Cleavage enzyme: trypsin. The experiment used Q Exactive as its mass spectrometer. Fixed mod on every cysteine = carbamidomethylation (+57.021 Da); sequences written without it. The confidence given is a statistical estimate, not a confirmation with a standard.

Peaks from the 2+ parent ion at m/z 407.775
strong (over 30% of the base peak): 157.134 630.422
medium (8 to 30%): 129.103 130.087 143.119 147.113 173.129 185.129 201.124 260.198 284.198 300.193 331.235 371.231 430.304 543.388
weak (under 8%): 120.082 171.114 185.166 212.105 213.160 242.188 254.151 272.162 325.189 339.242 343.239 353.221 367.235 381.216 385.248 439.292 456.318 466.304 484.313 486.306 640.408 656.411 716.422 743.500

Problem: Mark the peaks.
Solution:
y1-H2O 129.103
y1-NH3 130.087
int(VA-CO) 143.119
y1 147.113
a2 157.134
int(VA) 171.114
int(LS-CO) 173.129
b2 185.129
int(LV-CO) 185.166
int(LS) 201.124
int(LV) 213.160
y2-H2O 242.188
b3-H2O 254.151
y2 260.198
b3 272.162
int(LVA) 284.198
int(SLV) 300.193
y3 331.235
b4-H2O 367.235
int(SLVA) 371.231
b4 385.248
y4 430.304
a5 456.318
b5-H2O 466.304
b5 484.313
y5 543.388
y6 630.422
y7 743.500

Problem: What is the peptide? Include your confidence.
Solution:
#1 ALSLVALK: confident